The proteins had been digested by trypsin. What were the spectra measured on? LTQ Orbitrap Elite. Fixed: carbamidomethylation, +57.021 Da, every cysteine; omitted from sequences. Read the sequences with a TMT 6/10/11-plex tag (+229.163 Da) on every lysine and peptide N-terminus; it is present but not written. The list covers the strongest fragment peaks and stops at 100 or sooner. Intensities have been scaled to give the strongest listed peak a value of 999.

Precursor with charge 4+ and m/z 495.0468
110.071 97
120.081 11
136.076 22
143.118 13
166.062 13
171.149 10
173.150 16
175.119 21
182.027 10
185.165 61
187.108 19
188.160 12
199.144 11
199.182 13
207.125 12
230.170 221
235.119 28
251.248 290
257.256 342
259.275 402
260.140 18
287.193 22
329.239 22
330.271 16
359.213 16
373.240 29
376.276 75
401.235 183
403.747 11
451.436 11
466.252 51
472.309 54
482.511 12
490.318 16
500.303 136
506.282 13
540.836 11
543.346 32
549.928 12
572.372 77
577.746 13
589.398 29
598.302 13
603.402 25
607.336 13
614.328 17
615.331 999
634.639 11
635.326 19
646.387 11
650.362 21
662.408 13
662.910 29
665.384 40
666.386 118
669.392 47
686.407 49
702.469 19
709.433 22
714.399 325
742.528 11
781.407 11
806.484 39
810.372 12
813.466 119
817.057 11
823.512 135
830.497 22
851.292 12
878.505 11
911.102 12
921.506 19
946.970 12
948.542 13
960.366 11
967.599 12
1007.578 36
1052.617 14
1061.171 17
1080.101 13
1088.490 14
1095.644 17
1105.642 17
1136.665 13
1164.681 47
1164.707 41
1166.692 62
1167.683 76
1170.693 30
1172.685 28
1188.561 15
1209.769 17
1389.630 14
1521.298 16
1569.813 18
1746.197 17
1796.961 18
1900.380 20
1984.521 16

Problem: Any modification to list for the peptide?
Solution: No modifications to list.

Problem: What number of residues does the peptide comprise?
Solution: Number of residues: 14.

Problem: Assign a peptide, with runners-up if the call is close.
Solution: GNVDVVILDPHGRK [very strong]

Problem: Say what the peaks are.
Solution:
m/z 110.07: immonium H
m/z 171.15: internal VV-CO
m/z 199.14: internal VV
m/z 207.13: internal PH-CO
m/z 230.17: whole tag
m/z 235.12: internal PH
m/z 287.19: b1
m/z 373.24: a2
m/z 376.28: y1
m/z 401.24: b2
m/z 403.75: y5-NH3++
m/z 472.31: a3
m/z 500.30: b3
m/z 572.37: y3-NH3
m/z 589.40: y3
m/z 598.30: b4-NH3
m/z 615.33: b4
m/z 686.41: a5
m/z 709.43: y4-NH3
m/z 714.40: b5
m/z 806.48: y5-NH3
m/z 813.47: b6
m/z 823.51: y5
m/z 921.51: y6-NH3
m/z 1164.71: y8

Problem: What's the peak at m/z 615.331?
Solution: mz=615.331; ion=b4; description=the first 4 residues (GNVD), charge 1+